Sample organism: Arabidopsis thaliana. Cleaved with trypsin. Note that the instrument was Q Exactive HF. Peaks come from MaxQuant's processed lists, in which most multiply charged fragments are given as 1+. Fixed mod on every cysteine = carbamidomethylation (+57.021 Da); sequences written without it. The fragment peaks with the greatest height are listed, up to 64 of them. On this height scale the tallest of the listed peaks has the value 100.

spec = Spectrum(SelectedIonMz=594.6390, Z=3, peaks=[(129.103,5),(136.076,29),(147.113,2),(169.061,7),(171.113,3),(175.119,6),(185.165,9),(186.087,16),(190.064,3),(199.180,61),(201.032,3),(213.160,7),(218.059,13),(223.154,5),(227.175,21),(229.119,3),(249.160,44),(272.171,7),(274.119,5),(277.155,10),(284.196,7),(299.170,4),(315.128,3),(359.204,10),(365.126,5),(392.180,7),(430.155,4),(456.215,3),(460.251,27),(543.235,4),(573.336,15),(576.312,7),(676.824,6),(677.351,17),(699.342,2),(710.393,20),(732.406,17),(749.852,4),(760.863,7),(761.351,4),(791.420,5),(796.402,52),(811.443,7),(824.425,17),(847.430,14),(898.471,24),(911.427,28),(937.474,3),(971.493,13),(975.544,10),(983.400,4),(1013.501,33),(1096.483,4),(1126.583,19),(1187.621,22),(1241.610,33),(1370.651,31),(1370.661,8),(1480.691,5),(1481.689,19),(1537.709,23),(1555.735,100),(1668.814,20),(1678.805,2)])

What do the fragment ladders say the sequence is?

The precursor m/z of 594.6390 at charge 3+ translates to a neutral mass of 1780.895 Da.

Starting from water plus a proton (19.018), the y series reads from the C-terminus:
y1 175.119: +156.101 = R
y2 272.171: +97.052 = P
y3 359.204: +87.033 = S
y4 460.251: +101.047 = T
y5 573.336: +113.085 = L/I
y6 710.393: +137.057 = H
y7 811.443: +101.050 = T
y8 898.471: +87.028 = S
y9 1013.501: +115.030 = D
y10 1126.583: +113.082 = L/I
y11 1241.610: +115.027 = D
y12 1370.651: +129.041 = E
y14 1555.735: +185.084 = tentatively A + N, or G + Q, order unknown
y15 1668.814: +113.079 = L/I
From the last y ion to the whole peptide (MH+): 113.09 = L/I

b series, N-terminal residue first, counted from a proton (1.007):
b2 227.175: +226.168 = a mass that would fit L/I + L/I
b3 284.196: +57.021 = G

b 284.196 plus y 1370.651 differs from the neutral mass plus two protons by 128.06 = Q

Calculated mass 1780.896 Da; matched peptide ILGQEDLDSTHITSPR. The mass differences alone cannot distinguish L from I.

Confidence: secure, 99%
What each peak is:
1555.735 y14
199.180 a2
1241.610 y11
1013.501 y9
1370.651 y12
460.251 y4
898.471 y8
1537.709 y14-H2O
227.175 b2
1668.814 y15
710.393 y6
1481.689 y13-NH3
1126.583 y10
186.087 GQ internal
573.336 y5
359.204 y3
272.171 y2
284.196 b3
811.443 y7
175.119 y1
676.824 y12-H2O 2+
1480.691 y13-H2O
749.852 y13 2+
299.170 LGQ internal
430.155 GQED internal
315.128 GQE internal
229.119 DL internal
171.113 LG internal